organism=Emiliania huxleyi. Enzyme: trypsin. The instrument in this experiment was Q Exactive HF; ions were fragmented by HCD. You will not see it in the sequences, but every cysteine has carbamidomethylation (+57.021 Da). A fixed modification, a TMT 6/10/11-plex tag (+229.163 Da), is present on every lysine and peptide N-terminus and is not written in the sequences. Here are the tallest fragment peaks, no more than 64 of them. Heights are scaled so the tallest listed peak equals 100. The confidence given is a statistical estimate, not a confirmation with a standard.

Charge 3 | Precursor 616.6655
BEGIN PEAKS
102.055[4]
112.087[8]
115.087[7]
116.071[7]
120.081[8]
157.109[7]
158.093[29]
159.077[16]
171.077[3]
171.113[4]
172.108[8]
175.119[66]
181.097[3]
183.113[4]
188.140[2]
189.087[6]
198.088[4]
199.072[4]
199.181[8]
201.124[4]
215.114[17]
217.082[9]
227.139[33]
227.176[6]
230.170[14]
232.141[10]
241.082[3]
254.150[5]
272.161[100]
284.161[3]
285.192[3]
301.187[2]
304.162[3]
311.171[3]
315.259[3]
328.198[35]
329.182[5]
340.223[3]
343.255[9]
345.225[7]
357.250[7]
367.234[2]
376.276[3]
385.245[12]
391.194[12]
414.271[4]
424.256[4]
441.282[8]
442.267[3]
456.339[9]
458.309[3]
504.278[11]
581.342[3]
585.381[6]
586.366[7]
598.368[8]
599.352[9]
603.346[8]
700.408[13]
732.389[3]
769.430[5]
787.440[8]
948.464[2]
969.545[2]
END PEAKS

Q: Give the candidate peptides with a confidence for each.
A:
1) LLEDSLSEEVLSER (99%)

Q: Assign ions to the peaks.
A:
102.055  imm(E)
112.087  imm(R-NH3)
157.109  y1-H2O
158.093  y1-NH3
175.119  y1
230.170  cleaved tag
304.162  y2
315.259  a1
343.255  b1
391.194  y3
456.339  b2
504.278  y4
585.381  b3
603.346  y5
700.408  b4
732.389  y6
769.430  b5-H2O
787.440  b5
948.464  y8
969.545  b7-H2O

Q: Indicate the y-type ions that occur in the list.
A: y1, y2, y3, y4, y5, y6 and y8.

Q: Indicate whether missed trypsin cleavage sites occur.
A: It has none.

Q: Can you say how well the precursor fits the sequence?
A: Since the calculated m/z is 616.6648, the error works out to +1.1 ppm.

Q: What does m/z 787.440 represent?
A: m/z 787.440 = b5; the first 5 residues (LLEDS), charge 1+.